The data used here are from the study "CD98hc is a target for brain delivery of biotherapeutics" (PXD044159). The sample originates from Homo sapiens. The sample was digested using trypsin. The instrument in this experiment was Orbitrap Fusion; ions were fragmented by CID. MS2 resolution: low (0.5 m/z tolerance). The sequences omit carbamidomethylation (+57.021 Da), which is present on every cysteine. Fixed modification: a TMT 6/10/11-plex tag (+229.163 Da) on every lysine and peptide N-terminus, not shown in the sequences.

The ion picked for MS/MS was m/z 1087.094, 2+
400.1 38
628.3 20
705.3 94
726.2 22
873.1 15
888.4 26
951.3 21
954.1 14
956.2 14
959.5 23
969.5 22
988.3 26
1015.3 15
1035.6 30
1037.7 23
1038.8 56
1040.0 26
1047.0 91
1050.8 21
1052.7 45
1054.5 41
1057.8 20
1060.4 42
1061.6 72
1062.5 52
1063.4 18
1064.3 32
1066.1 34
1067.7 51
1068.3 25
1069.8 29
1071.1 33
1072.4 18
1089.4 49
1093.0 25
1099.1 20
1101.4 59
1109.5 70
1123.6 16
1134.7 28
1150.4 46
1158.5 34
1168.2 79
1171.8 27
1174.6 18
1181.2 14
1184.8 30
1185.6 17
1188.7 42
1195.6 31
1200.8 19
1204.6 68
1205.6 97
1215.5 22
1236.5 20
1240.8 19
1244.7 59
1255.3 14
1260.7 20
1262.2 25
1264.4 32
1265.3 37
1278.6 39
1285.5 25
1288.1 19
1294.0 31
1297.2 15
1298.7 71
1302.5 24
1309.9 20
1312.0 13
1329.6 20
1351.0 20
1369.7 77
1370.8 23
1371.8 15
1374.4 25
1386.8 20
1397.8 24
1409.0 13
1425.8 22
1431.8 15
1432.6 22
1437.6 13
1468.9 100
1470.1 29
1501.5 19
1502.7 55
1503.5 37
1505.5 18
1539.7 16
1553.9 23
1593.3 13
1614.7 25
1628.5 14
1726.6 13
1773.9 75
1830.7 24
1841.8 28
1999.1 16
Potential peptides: {"VAGPNGYAILLAVPGSSDSR": "99%"}
Theoretical neutral mass: 2172.1742 Da
Explained intensity: 23%
From protein: RNA-binding protein 15 (RBM15, Q96T37)
Residues: 851-870
Organism: Homo sapiens
Neutral mass: 2172.173 Da
Stretches of unproven order: V1-A2, G3-N5, G6-Y7, P14-S19
Assigned peaks:
m/z 705.3: y7
m/z 988.3: y10
m/z 1101.4: y11
m/z 1285.5: y13
m/z 1505.5: y15
m/z 1773.9: y18
m/z 400.1: b2
m/z 888.4: b7
m/z 959.5: b8
m/z 1072.4: b9
m/z 1298.7: b11
m/z 1369.7: b12
m/z 1468.9: b13
m/z 1999.1: b19
m/z 1054.5: b9-H2O
m/z 1370.8: b12 isotope